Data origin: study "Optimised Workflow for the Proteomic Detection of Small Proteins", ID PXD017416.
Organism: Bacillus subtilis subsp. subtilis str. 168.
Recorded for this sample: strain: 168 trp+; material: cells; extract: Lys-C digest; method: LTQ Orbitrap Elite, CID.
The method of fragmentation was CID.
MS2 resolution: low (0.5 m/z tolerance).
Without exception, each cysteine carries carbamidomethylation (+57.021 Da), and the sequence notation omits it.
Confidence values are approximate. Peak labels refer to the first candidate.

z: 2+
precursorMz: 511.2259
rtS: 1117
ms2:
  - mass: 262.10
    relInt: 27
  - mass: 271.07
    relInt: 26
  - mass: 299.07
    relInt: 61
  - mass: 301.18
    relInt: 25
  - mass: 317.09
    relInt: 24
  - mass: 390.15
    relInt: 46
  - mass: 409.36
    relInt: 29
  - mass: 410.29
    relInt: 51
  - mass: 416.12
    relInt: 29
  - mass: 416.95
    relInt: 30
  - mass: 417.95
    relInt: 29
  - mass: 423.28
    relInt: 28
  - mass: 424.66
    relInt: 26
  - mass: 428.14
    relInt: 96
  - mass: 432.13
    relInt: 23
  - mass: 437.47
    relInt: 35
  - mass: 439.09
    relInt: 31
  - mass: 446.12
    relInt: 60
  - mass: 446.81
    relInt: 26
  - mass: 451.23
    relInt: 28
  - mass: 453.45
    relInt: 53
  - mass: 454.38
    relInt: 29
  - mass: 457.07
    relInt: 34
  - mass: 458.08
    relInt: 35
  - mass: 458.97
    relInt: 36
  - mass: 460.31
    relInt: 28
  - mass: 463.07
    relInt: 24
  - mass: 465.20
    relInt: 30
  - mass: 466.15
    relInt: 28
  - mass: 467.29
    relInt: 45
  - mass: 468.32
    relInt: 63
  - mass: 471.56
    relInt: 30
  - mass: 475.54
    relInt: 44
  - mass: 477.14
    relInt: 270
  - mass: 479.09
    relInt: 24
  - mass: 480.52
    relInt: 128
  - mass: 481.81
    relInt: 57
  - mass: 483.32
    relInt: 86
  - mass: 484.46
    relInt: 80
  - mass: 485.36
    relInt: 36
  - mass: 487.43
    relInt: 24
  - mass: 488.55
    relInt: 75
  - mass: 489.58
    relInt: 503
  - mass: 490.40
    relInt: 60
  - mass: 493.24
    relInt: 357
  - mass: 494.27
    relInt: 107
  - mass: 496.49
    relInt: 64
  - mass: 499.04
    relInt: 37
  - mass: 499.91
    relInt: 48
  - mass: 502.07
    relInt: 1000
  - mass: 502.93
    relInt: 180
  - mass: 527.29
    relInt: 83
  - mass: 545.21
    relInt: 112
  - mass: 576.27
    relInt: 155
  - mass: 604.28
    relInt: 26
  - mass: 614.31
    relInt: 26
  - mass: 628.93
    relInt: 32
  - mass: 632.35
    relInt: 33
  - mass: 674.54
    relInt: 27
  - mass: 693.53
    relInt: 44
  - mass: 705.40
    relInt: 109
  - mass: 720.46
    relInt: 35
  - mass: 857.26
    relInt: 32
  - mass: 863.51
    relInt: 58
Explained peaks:
262.10 y2
390.15 y3
477.14 y4
576.27 y5
705.40 y6
317.09 b3
446.12 b4
545.21 b5
299.07 b3-H2O
428.14 b4-H2O
527.29 b5-H2O
614.31 b6-H2O
857.26 b8-H2O
502.07 parent-H2O++
Candidate sequences:
1) (+43.01)-DGTEVSQDK - 0.85
Mods: carbamylation on the N-terminus
Elemental formula: C39H64N12O20
Monoisotopic mass: 1020.4360 Da
Error: +1.2 ppm
Matched intensity: 41%
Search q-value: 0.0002
Protein match: ATP-dependent Clp protease ATP-binding subunit ClpX (clpX, P50866)
Residues: 409-417
Species: Bacillus subtilis
Measured neutral mass: 1020.437 Da
Residues the ladder does not order: D1-T3, D8-K9